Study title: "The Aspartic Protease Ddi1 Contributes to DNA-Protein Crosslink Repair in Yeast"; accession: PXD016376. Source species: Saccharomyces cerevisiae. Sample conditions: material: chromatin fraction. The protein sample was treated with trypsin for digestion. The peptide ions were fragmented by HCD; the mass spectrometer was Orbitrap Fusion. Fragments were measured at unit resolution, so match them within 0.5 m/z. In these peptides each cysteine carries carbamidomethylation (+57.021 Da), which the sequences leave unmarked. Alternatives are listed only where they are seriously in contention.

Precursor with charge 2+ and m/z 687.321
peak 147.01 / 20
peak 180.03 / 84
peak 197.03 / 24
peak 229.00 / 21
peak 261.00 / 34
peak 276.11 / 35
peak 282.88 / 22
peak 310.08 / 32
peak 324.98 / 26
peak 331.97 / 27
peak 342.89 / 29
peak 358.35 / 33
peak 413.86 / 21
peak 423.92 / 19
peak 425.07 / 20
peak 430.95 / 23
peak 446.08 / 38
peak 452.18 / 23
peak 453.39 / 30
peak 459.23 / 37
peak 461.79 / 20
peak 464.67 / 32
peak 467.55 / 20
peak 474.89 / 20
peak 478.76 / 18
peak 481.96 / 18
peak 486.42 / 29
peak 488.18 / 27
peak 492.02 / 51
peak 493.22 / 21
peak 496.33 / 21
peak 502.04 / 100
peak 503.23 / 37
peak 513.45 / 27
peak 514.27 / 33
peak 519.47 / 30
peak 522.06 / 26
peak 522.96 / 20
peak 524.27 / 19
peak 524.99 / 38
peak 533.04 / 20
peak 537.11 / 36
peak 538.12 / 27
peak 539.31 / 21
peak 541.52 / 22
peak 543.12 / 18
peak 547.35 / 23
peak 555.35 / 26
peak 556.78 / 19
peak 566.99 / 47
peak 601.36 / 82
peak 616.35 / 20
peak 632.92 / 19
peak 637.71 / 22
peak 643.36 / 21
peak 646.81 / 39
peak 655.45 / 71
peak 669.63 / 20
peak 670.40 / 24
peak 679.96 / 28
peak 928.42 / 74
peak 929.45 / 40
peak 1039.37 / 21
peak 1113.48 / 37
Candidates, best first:
1. LM(+15.99)ANPDDPDNKK [95%]
Chemical formula: C56H92N16O22S
Theoretical neutral mass: 1372.6293 Da
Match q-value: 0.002
Protein match: DNA damage-inducible protein 1 (DDI1, P40087)
Location: 161-172
Taxon: Saccharomyces cerevisiae
Precursor neutral mass: 1372.627 Da
Order not shown by the fragments: L1-M2, P8-K11
Annotated peaks:
147.01 → y1
601.36 → y5
928.42 → y8
464.67 → y8++
1113.48 → y10
261.00 → b2
331.97 → b3
446.08 → b4
543.12 → b5
929.45 → y8 iso1